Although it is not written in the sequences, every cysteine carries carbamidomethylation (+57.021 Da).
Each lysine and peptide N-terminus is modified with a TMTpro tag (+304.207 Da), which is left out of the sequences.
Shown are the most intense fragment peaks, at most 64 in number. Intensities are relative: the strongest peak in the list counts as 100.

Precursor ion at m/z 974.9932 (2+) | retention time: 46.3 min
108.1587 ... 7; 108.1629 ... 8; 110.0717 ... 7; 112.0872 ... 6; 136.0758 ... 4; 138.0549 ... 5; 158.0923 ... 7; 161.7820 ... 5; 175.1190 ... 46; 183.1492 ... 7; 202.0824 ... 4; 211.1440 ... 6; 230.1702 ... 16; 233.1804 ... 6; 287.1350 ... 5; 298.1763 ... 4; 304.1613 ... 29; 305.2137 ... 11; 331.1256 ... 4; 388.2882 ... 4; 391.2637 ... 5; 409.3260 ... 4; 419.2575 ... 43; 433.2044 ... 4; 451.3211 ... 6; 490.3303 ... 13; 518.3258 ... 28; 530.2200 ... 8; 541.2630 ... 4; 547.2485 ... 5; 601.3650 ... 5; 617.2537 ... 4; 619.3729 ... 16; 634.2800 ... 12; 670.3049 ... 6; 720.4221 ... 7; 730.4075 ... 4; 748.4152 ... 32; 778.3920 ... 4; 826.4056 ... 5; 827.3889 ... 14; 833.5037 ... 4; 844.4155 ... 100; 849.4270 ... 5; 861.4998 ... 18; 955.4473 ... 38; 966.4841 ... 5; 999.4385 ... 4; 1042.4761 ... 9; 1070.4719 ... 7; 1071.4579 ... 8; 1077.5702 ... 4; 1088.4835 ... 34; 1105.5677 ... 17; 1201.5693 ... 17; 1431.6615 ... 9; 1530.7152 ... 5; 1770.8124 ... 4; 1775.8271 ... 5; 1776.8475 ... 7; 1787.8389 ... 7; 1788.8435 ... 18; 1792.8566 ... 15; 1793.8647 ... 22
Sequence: NVTELN(+0.98)EPLSNEER
Match probability: 0.90
Formula: C75[13C]7H134N20[15N]2O32 | Monoisotopic mass: 1947.9710 Da | Precursor mass error: +0.4 ppm | Intensity explained: 78% | Bonds covered: 11 of 13 | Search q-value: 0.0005 | Protein's organism: Homo sapiens | Observed mass: 1947.972 Da
Peaks accounted for: Imm-R-NH3 112.0872; y1-NH3 158.0923; y1 175.1190; int. PL-CO 183.1492; int. SN 202.0824; int. PL 211.1440; y2-NH3 287.1350; int. PLS 298.1763; y2 304.1613; intact tag 305.2137; int. SNE 331.1256; a1 391.2637; b1 419.2575; y3 433.2044; a2 490.3303; b2 518.3258; y4-NH3 530.2200; int. PLSNE 541.2630; y4 547.2485; b3-H2O 601.3650; y5-NH3 617.2537; b3 619.3729; y5 634.2800; int. PLSNEE 670.3049; a4 720.4221; b4-H2O 730.4075; b4 748.4152; y7-H2O 826.4056; y7-NH3 827.3889; a5 833.5037; y7 844.4155; b5 861.4998; y8-H2O 955.4473; parent-NH3^2+ 966.4841; y9-H2O 1070.4719; y9-NH3 1071.4579; a7 1077.5702; y9 1088.4835; b7 1105.5677; y10 1201.5693; y12 1431.6615; y13 1530.7152

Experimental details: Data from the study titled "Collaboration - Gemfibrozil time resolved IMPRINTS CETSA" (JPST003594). Organism: Homo sapiens. Time-resolved IMPRINTS-CETSA (thermal shift proteomics) study of PC3 prostate cancer cells treated with 1 mM gemfibrozil, to find proteins whose thermal stability changes over time after treatment. DMSO control and four treatment times (30 min, 2 h, 6 h, 12 h) in three biological replicates were TMT16-multiplexed per heating temperature and fractionated before LC-MS. Experimental condition: strain: PC3; fraction: 17. Cleaved with trypsin. Acquired on Q Exactive with HCD.